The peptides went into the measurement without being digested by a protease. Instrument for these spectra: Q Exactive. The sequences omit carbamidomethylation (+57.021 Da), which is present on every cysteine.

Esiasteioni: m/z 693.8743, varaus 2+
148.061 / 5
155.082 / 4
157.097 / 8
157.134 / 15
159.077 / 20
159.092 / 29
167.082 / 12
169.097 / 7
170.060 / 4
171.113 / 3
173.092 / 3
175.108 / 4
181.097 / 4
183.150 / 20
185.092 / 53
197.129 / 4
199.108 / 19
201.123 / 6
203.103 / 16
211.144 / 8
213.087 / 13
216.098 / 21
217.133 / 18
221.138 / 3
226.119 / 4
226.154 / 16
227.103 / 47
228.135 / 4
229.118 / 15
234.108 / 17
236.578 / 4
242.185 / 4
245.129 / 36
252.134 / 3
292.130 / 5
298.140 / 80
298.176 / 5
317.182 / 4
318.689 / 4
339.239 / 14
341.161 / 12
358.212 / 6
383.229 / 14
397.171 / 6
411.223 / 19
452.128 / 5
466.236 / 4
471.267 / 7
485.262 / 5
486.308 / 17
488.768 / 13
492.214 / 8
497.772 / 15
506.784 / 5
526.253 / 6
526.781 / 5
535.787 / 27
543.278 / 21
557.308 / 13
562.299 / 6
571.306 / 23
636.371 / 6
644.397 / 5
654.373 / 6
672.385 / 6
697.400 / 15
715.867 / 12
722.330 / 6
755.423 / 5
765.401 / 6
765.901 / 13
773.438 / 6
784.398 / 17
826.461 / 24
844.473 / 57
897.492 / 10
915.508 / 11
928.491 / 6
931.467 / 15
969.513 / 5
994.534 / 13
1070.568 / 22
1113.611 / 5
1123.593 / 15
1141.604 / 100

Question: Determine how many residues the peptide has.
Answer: Residue count: 12.

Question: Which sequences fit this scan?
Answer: FPIKWTAPEAIN
Assignment confidence: 99%
Not ruled out: -

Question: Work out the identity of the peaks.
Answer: 317.182 (y3) | 543.278 (y5) | 245.129 (b2) | 358.212 (b3) | 486.308 (b4) | 672.385 (b5) | 773.438 (b6) | 844.473 (b7) | 471.267 (b8++) | 1070.568 (b9) | 535.787 (b9++) | 1141.604 (b10) | 571.306 (b10++) | 228.135 (y2-H2O) | 229.118 (y2-NH3) | 526.253 (y5-NH3) | 654.373 (b5-H2O) | 755.423 (b6-H2O) | 826.461 (b7-H2O) | 526.781 (b9-H2O++) | 1123.593 (b10-H2O) | 562.299 (b10-H2O++) | 217.133 (a2) | 644.397 (a5) | 1113.611 (a10) | 298.140 (internal APE) | 339.239 (internal PIK) | 411.223 (internal PEAI) | 697.400 (internal PIKWTA) | 159.092 (imm W)

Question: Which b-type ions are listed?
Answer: b2, b3, b4, b5, b6, b7, b8, b9 and b10.

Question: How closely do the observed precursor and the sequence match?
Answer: The error is -0.2 ppm, given a calculated m/z of 693.8744.